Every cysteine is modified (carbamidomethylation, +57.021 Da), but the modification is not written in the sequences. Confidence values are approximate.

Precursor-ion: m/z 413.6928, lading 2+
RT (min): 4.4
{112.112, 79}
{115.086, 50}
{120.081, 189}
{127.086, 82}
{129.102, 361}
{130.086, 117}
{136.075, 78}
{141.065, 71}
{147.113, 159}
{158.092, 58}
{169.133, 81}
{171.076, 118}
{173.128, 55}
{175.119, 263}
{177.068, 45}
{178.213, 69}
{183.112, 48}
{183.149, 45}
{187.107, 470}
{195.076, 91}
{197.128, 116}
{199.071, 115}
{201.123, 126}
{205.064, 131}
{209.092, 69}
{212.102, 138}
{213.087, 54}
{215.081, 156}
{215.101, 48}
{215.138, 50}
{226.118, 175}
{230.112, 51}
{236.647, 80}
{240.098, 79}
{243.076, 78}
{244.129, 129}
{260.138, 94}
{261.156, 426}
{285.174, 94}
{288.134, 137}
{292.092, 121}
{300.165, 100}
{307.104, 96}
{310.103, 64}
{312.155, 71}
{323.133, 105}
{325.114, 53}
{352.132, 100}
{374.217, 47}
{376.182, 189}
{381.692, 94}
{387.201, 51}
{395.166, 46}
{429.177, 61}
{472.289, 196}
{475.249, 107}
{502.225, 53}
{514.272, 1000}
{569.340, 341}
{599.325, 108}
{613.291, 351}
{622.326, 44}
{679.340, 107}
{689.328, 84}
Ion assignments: 147.113 y1 +K; 261.156 y2 +N; 376.182 y3 +D; 475.249 y4 +V; 679.340 y6 +GF; 205.064 b2 +M[Oxidation]G; 352.132 b3 +F; 129.102 y1-H2O; 130.086 y1-NH3; 244.129 y2-NH3; 141.065 b2-CH4SO; 288.134 b3-CH4SO; 387.201 b4-CH4SO; 177.068 a2; 381.692 p-CH4SO(2+); 120.081 immonium F
Candidate: M[Oxidation]GFVDNK (secure, 99%)
Calculated monoisotopic mass: 825.3691 Da
Intensity explained: 29%
Residues whose order the peaks leave open: none

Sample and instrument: Digest: trypsin. Instrument used: Orbitrap Fusion Lumos.